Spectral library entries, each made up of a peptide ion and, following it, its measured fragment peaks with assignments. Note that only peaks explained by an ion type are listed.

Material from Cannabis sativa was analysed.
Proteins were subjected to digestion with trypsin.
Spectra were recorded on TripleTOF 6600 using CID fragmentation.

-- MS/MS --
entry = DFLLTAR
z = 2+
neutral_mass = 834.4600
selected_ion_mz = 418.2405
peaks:
120.081=7.2 imm(F),
158.092=1.9 y1-NH3,
175.118=9.6 y1,
199.182=3.9 LL-CO internal,
227.177=2.8 LL internal,
229.127=1.4 y2-NH3,
235.108=93.8 a2,
245.094=1.4 b2-H2O,
246.159=3.6 y2,
263.102=46.4 b2,
330.180=5.8 y3-NH3,
347.202=26.9 y3,
376.186=12.1 b3,
442.275=4.4 y4-H2O,
460.288=99.3 y4,
555.364=1.1 y5-H2O,
573.372=100.0 y5
Est. probability: 0.99

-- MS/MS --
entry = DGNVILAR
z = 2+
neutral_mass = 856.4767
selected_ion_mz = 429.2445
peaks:
172.074=4.8 GN internal,
173.058=6.7 b2,
175.121=15.2 y1,
227.174=3.8 IL internal,
246.160=9.5 y2,
259.100=4.8 a3,
269.085=9.5 b3-H2O,
287.098=26.7 b3,
358.176=8.6 a4,
359.240=69.5 y3,
386.162=5.7 b4,
472.325=100.0 y4,
571.387=28.6 y5,
668.408=3.8 y6-NH3,
685.446=3.8 y6
Est. probability: 0.99

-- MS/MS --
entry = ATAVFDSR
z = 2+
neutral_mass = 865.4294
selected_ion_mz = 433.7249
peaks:
120.080=2.3 imm(F),
143.116=3.9 AV-CO internal,
145.097=23.9 a2,
155.081=14.4 b2-H2O,
171.111=5.5 AV internal,
173.092=21.5 b2,
175.118=4.1 y1,
226.116=30.1 b3-H2O,
244.127=8.1 b3,
262.150=45.8 y2,
315.203=7.3 a4,
343.195=3.8 b4,
377.177=7.4 y3,
398.198=1.3 y7++,
424.717=6.5 parent-H2O++,
490.271=1.3 b5,
524.246=77.9 y4,
623.312=51.7 y5,
694.349=100.0 y6,
795.394=4.3 y7
Est. probability: 0.99